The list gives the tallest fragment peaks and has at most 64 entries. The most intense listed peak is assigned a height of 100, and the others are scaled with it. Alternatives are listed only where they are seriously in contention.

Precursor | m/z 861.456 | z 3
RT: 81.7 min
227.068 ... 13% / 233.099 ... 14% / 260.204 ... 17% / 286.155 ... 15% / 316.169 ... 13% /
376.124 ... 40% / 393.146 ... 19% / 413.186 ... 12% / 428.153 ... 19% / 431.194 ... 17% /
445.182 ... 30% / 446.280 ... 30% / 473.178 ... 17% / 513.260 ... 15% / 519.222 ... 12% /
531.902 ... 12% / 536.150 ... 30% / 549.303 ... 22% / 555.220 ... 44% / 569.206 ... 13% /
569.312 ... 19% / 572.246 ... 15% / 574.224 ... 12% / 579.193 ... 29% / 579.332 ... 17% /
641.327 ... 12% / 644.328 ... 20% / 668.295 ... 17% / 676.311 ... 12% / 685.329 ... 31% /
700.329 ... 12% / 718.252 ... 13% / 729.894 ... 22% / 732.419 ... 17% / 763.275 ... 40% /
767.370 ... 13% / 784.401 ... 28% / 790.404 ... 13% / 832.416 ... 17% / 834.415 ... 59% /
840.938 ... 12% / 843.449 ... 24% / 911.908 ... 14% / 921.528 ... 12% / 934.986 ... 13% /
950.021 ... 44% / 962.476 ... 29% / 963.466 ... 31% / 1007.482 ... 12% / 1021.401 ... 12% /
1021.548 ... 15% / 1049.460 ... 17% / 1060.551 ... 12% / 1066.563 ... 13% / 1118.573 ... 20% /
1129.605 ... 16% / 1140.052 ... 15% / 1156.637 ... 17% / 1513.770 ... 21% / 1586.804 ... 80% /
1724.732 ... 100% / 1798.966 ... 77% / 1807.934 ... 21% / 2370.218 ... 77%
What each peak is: 732.42: y7; 1156.64: y11; 644.33: y12(2+) +M; 1586.80: y15 +EGL; 843.45: y16(2+) +V; 1798.97: y17 +I; 2370.22: y22; 685.33: b6; 784.40: b7 +V; 1513.77: b14; 668.30: b6-NH3; 767.37: b7-NH3; 431.19: internal-EGLM; 473.18: internal-ND[Dehydrated]NF
Putative IDs:
1. VIND[Dehydrated]NFVIVEGLMSTVHAITATQK | very low
Measured neutral mass: 2581.346 Da

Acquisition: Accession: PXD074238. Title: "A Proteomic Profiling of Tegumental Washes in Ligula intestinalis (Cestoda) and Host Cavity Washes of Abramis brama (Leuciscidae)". Conditions of this sample: extract: PBS wash with protease inhibitors. The digestion used trypsin. The instrument was timsTOF Pro.